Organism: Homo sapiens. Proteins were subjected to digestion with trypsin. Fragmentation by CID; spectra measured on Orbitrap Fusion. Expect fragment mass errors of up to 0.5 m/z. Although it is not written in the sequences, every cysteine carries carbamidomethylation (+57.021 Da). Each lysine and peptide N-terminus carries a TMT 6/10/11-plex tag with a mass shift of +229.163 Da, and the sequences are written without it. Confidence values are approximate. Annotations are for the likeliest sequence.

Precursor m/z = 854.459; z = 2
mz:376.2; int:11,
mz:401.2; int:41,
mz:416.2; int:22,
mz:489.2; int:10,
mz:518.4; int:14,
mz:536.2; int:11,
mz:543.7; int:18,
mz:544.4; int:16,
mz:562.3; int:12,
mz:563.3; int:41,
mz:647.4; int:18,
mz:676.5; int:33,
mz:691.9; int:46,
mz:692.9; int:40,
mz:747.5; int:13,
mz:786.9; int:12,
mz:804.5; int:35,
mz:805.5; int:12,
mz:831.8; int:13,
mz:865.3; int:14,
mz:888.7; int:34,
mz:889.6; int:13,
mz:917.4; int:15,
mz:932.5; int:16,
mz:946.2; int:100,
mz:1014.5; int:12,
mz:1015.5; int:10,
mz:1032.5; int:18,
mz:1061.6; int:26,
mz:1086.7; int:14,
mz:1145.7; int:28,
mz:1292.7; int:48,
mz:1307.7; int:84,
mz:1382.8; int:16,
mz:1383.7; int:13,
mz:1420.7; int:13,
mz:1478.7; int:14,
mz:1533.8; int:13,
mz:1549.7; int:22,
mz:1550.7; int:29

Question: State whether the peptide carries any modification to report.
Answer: No, none.

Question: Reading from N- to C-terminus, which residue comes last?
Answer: Arginine (R).

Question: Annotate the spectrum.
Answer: 401.2 (y3+ +LLR), 647.4 (y5+ +MD), 1032.5 (y8+ +QQE), 1145.7 (y9+ +I), 1292.7 (y10+ +F), 416.2 (b1+ +W), 563.3 (b2+ +F), 676.5 (b3+ +I), 804.5 (b4+ +Q), 932.5 (b5+ +Q), 1061.6 (b6+ +E), 1307.7 (b8+ +MD), 1420.7 (b9+ +L), 1533.8 (b10+ +L), 1014.5 (y8-H2O+), 805.5 (b4+ M+1)

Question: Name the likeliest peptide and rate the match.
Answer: WFIQQEMDLLR [very high]

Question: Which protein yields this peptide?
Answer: DNA primase large subunit (PRIM2, P49643), residues 119 to 129.

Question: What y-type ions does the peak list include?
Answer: y3, y5, y8, y9 and y10.